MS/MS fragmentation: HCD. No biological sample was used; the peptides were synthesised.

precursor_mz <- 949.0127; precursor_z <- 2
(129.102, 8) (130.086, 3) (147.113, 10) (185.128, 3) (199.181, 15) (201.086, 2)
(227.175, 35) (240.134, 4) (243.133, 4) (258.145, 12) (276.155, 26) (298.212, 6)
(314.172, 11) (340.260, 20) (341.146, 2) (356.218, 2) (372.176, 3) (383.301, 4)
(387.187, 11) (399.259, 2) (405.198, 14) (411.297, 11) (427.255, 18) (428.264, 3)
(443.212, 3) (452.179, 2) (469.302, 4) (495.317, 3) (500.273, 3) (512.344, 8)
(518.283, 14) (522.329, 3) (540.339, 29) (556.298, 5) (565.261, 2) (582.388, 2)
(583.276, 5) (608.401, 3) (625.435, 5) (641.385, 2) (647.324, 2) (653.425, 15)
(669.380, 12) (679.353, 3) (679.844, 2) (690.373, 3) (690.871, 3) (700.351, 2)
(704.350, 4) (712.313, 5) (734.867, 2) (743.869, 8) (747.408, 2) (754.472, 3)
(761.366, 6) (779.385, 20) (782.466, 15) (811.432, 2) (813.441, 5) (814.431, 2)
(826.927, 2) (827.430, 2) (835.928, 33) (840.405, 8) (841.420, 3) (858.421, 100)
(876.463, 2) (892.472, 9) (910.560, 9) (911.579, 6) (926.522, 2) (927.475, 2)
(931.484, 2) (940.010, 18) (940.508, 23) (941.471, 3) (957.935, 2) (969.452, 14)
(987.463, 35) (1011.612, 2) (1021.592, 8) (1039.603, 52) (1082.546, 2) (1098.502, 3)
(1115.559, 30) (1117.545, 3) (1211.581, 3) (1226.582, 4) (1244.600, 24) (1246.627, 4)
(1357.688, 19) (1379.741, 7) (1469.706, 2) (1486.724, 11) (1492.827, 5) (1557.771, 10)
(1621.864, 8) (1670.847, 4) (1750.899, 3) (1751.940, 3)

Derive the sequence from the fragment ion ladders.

Precursor record: m/z 949.0127 | charge 2+ | neutral mass 1896.011 Da.

y series from the C-terminal end, starting value H2O + H+ (19.018):
y1 147.113: +128.095 = K
y2 276.155: +129.042 = E
y3 405.198: +129.043 = E
y4 518.283: +113.085 = L/I
y5 647.324: +129.041 = E
y6 704.350: +57.026 = G
y7 761.366: +57.016 = G
y8 858.421: +97.055 = P
y9 987.463: +129.042 = E
y10 1115.559: +128.096 = K
y11 1244.600: +129.041 = E
y12 1357.688: +113.088 = L/I
y13 1486.724: +129.036 = E
y14 1557.771: +71.047 = A
y15 1670.847: +113.076 = L/I
Going from the last y ion to the whole peptide (MH+): 226.17 = possibly L/I + L/I

The b series goes from the N-terminus, and its starting value is a proton (1.007):
b2 227.175: +226.168 = possibly L/I + L/I
b3 340.260: +113.085 = L/I
b4 411.297: +71.037 = A
b5 540.339: +129.042 = E
b6 653.425: +113.086 = L/I
b7 782.466: +129.041 = E
b8 910.560: +128.094 = K
b9 1039.603: +129.043 = E
b(n) 1379.741: +340.138 = an unread stretch
b(n) 1492.827: +113.086 = L/I
b(n) 1621.864: +129.037 = E
b(n) 1750.899: +129.035 = E
From the last b ion to the whole peptide (MH+ - H2O): 128.11 = K

Partial sequence: [226.168 Da]LAELEKEPGGELEEK. L is written for L/I.

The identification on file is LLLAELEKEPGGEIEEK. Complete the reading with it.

226.168 = LL (calculated 226.168)
Its calculated mass is 1896.009 Da, and the precursor gives 1896.011.

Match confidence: 0.99
Labelled peaks:
  858.421 y8
  1039.603 b9
  987.463 y9
  227.175 b2
  835.928 y15^2
  1115.559 y10
  540.339 b5
  276.155 y2
  1244.600 y11
  940.508 prec-H2O^2+i
  340.260 b3
  779.385 y14^2
  1357.688 y12
  427.255 int LLAE
  940.010 prec-H2O^2
  782.466 b7
  199.181 a2
  653.425 b6
  405.198 y3
  518.283 y4
  969.452 y9-H2O
  258.145 y2-H2O
  411.297 b4
  387.187 y3-H2O
  1486.724 y13
  314.172 int LAE
  147.113 y1
  1557.771 y14
  910.560 b8
  892.472 y16^2
  1021.592 b9-H2O
  743.869 y13^2
  840.405 y8-H2O
  1621.864 b15
  129.102 y1-H2O
  512.344 a5
  1379.741 b13
  298.212 int LLA
  761.366 y7
  1492.827 b14
  583.276 int PGGEIE
  1226.582 y11-H2O
  704.350 y6
  1670.847 y15
  243.133 int EL
  383.301 a4
  690.871 b13^2+i
  690.373 b13^2
  372.176 int ELE
  130.086 y1-NH3
  754.472 a7
  185.128 int LA
  1750.899 b16
  500.273 y4-H2O
  443.212 int AELE
  522.329 b5-H2O
  341.146 int EPGG
  827.430 y15-H2O^2+i
  811.432 b15^2
  826.927 y15-H2O^2
  1469.706 y13-NH3
  201.086 int AE
  734.867 y13-H2O^2
  647.324 y5
  1011.612 a9